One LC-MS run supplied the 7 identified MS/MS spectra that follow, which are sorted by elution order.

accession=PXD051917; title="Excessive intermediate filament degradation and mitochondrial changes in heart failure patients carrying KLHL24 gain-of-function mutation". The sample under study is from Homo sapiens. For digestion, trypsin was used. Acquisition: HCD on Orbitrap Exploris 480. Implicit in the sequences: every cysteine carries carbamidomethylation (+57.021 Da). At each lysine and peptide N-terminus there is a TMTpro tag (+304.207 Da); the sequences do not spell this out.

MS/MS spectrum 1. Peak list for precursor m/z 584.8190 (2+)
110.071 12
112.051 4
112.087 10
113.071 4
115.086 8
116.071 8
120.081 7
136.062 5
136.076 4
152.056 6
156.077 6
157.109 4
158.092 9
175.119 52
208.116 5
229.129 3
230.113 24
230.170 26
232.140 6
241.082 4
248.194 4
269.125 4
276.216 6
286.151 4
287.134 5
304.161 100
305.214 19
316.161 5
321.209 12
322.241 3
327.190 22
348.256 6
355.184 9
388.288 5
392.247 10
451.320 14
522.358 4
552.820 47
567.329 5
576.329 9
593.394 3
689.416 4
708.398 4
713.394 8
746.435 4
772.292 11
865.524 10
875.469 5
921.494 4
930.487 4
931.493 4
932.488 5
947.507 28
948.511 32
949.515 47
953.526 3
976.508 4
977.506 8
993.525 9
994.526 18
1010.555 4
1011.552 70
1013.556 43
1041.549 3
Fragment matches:
imm. R-NH3	112.09
y1-H2O	157.11
y1-NH3	158.09
y1	175.12
tag ion	305.21
b1	392.25
precursor-CH4SO++	552.82
b3	576.33
b4	689.42
y7-CH4SO	713.39
b5	746.44
b7-H2O	976.51
b7	994.53
Assignment: SPSLGTM(+15.99)R
Chance of being right: 90%
Could also be: none
Theoretical neutral mass: 1167.6242 Da
Organism: Homo sapiens

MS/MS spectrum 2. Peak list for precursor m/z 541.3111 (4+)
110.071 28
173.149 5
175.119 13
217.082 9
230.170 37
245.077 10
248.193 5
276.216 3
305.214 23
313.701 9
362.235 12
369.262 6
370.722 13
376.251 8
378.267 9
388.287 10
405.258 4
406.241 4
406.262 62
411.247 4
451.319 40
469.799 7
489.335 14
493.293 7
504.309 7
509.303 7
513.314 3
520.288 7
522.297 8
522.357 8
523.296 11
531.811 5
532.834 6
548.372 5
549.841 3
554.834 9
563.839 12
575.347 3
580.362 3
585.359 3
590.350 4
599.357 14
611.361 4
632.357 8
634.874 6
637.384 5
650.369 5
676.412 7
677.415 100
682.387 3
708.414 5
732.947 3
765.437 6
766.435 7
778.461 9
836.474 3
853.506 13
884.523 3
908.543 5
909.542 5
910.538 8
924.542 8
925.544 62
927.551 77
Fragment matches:
tag ion	305.21
b1++	369.26
y1	451.32
b3++	469.80
b4-H2O++	504.31
b4++	513.31
y2	522.36
b5-H2O++	554.83
b5++	563.84
b6-H2O++	590.35
b6++	599.36
b7++	634.87
y3	637.38
Assignment: KSNSTAAQEDAK
Chance of being right: 99%
Could also be: none
Theoretical neutral mass: 2161.2160 Da
Organism: Homo sapiens

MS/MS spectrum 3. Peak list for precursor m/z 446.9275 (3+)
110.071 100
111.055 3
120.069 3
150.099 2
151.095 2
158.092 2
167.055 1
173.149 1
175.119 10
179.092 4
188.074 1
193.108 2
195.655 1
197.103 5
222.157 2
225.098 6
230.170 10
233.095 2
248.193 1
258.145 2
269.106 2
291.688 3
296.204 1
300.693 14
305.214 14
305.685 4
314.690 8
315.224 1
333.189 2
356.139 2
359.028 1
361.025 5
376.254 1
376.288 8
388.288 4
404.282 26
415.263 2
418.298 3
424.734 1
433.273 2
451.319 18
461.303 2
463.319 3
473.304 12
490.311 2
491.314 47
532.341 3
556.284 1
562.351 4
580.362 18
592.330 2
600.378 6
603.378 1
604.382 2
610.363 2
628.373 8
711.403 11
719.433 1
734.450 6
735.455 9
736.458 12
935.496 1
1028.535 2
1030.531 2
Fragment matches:
y1-NH3	158.09
y1	175.12
tag ion	305.21
a1	376.29
b1	404.28
y7++	424.73
a2	463.32
b2-H2O	473.30
b2	491.31
y8	935.50
Assignment: VSDLGQFIR
Chance of being right: 90%
Could also be: none
Theoretical neutral mass: 1337.7628 Da
Organism: Homo sapiens

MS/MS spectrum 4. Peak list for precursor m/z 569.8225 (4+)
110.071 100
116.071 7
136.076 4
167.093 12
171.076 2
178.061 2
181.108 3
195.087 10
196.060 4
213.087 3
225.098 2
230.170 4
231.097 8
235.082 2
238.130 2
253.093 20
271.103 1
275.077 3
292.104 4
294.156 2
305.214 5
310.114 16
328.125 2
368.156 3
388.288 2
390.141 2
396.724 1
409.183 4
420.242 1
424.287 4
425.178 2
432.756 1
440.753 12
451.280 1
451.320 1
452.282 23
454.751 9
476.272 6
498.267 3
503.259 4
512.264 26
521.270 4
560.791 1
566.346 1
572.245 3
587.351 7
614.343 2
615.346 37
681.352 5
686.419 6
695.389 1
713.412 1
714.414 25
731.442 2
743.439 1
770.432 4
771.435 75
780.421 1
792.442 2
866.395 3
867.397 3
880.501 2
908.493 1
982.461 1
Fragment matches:
tag ion	305.21
y4++	396.72
b1	420.24
y1	451.32
y2	566.35
b4	681.35
y3	695.39
b5	780.42
y4	792.44
Assignment: DFGGVTNGKPEDK
Chance of being right: 90%
Could also be: none
Theoretical neutral mass: 2275.2630 Da
Organism: Homo sapiens

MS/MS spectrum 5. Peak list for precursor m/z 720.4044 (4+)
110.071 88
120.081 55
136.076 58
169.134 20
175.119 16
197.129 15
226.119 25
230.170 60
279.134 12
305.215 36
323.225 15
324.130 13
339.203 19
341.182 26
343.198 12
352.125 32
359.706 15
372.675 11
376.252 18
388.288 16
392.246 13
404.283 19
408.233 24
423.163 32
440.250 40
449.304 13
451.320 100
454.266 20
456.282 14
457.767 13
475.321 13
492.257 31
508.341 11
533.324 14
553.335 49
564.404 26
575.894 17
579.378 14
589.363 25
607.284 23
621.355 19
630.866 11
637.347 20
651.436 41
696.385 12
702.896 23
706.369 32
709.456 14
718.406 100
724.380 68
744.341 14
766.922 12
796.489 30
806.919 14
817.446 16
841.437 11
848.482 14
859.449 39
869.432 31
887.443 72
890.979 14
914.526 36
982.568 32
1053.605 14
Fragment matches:
imm. F	120.08
tag ion	305.22
b1	404.28
y1	451.32
b2	475.32
y2	579.38
b3	589.36
y8++	630.87
y10++	702.90
b4	718.41
y11++	766.92
y12++	817.45
y13++	890.98
b6	914.53
Assignment: VANEPVLAFTQGSPERDALQK
Chance of being right: 99%
Could also be: none
Theoretical neutral mass: 2877.5846 Da
Organism: Homo sapiens

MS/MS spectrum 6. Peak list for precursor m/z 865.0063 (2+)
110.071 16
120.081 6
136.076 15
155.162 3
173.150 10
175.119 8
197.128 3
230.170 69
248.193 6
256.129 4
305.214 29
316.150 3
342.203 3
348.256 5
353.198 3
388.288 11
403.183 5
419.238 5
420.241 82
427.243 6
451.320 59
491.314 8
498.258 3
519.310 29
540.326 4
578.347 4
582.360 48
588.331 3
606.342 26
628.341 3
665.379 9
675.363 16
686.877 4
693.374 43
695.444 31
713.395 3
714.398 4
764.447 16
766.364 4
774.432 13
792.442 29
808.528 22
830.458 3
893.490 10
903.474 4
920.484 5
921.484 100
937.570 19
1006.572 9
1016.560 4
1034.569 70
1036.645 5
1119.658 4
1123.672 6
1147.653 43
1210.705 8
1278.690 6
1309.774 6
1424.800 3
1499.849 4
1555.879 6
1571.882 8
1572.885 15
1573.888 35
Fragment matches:
tag ion	305.21
int. SVE	316.15
int. VEL	342.20
int. SSVE	403.18
b1	420.24
y1	451.32
a2	491.31
b2	519.31
a3	578.35
y2	582.36
b3-H2O	588.33
b3	606.34
a4	665.38
b4-H2O	675.36
b4	693.37
y3	695.44
a5	764.45
b5-H2O	774.43
b5	792.44
y4	808.53
a6	893.49
b6-H2O	903.47
b6	921.48
y5	937.57
a7	1006.57
b7-H2O	1016.56
b7	1034.57
y6	1036.65
a8	1119.66
y7	1123.67
b8	1147.65
y8	1210.71
b9	1278.69
y9	1309.77
Assignment: DVSSVELLMK
Chance of being right: 99%
Could also be: none
Theoretical neutral mass: 1727.9989 Da
Organism: Homo sapiens

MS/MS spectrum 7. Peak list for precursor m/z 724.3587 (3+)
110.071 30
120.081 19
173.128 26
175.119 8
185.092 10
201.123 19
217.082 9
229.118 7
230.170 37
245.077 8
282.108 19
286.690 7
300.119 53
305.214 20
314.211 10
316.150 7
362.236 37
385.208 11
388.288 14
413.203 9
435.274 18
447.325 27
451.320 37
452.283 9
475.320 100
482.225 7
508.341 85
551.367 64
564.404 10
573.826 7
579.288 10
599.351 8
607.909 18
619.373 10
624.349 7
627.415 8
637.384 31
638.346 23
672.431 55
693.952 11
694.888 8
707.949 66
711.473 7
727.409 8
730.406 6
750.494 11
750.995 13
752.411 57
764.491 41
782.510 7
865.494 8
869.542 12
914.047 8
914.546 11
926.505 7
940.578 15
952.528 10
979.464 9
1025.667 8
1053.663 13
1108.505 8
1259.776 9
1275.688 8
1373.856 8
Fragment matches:
imm. H	110.07
imm. F	120.08
y1	175.12
tag ion	305.21
b1	452.28
y12+++	482.23
y5	579.29
b2	599.35
b3	727.41
b5	926.51
y8	979.46
y9	1108.51
Assignment: FFQQAHEWVDEGFAR
Chance of being right: 90%
Could also be: none
Theoretical neutral mass: 2170.0557 Da
Organism: Homo sapiens
Probably co-isolated: GIPPKIEALPSDISIDEGK, 4+, precursor 723.68. Ions: y1 451.32, b2 475.32, y2 508.34, y3 637.38, y4 752.41, y5 865.49, y6 952.53